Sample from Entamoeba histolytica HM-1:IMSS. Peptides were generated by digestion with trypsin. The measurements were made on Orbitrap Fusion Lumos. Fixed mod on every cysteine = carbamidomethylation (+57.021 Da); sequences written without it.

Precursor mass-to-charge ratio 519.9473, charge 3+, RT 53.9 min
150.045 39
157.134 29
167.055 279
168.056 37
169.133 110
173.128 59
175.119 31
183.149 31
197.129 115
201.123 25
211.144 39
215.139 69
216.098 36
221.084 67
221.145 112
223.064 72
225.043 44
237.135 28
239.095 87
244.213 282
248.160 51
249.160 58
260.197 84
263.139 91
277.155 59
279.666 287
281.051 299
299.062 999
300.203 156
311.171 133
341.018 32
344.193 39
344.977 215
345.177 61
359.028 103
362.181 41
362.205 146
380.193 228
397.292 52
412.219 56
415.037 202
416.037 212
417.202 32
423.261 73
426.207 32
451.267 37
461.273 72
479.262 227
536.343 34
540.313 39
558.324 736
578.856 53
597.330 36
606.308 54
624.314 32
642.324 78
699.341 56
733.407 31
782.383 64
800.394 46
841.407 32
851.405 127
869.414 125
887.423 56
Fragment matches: 248.16 (y2 +TK), 362.21 (y3 +N), 461.27 (y4 +V), 558.32 (y5 +P), 279.67 (y5^2+), 380.19 (b3 +ELH), 479.26 (b4 +V), 642.32 (b5 +Y), 699.34 (b6 +G), 800.39 (b7 +T), 887.42 (b8 +S), 344.19 (y3-H2O), 345.18 (y3-NH3), 540.31 (y5-H2O), 362.18 (b3-H2O), 624.31 (b5-H2O), 782.38 (b7-H2O), 869.41 (b8-H2O), 215.14 (a2), 451.27 (a4), 311.17 (int. PVN), 412.22 (int. PVNT)
Candidate: ELHVYGTSIPVNTK
ID confidence: confident, 99%
Modified residues: none
Elemental formula: C70H112N18O22
Error: +0.1 ppm
Explained intensity: 37%
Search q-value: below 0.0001
Observed mass: 1556.820 Da
Order not shown by the fragments: E1-H3, T13-K14